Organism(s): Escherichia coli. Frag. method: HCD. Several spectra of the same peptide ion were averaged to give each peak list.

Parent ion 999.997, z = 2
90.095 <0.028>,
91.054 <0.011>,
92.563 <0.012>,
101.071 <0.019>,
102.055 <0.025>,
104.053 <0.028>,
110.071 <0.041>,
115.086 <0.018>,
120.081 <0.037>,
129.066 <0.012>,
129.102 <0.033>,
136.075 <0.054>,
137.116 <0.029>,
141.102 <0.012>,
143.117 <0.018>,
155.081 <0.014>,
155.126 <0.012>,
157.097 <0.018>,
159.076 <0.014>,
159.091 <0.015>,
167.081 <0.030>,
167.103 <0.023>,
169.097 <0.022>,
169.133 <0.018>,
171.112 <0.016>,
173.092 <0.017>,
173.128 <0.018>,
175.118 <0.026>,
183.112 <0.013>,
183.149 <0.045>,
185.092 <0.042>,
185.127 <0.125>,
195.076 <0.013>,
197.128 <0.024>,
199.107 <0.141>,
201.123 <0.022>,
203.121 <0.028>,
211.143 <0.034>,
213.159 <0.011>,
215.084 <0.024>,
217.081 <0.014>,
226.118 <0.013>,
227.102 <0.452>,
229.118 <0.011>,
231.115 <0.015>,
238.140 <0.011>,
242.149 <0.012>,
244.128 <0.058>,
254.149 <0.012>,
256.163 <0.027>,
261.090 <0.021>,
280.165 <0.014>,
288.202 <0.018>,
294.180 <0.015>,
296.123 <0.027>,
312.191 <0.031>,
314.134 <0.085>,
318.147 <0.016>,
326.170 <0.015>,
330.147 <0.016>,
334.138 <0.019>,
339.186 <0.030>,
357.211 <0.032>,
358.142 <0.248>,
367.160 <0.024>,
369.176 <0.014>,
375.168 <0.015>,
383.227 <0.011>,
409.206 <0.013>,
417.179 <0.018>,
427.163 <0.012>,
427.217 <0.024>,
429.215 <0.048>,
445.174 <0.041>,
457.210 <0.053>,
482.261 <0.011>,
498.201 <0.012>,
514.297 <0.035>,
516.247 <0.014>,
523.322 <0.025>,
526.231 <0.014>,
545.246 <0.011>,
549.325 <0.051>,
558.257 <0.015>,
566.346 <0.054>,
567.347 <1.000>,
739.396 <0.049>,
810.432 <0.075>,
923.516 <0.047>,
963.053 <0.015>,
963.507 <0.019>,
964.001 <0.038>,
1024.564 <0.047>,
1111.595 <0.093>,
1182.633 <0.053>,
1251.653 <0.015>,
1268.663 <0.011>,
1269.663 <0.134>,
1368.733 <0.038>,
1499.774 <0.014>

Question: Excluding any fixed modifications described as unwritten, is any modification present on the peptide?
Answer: Yes, specifically carbamidomethylation on C9 and a heavy SILAC label on R19.

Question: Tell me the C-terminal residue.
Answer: R (arginine).

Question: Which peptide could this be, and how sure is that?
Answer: LSPEMVSAC[+57.0215]TLAGDPITAR[+10.0083] (prob. 0.99)

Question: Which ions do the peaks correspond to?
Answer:
m/z 102.06: E immonium
m/z 104.05: M immonium
m/z 173.13: a2
m/z 183.11: b2-H2O
m/z 185.13: y1
m/z 201.12: b2
m/z 242.15: int. LAG
m/z 256.16: y2
m/z 280.17: b3-H2O
m/z 294.18: int. PIT-H2O
m/z 296.12: int. SPE-H2O
m/z 312.19: int. PIT
m/z 314.13: int. SPE
m/z 318.15: int. MVS
m/z 326.17: int. DPI
m/z 357.21: y3
m/z 358.14: int. PEM
m/z 375.17: int. C[+57.0215]TL
m/z 383.23: int. PITA
m/z 409.21: b4-H2O
m/z 427.22: b4
m/z 445.17: int. SPEM
m/z 457.21: int. PEMV
m/z 558.26: b5
m/z 567.35: y5
m/z 739.40: y7
m/z 810.43: y8
m/z 923.52: y9
m/z 1024.56: y10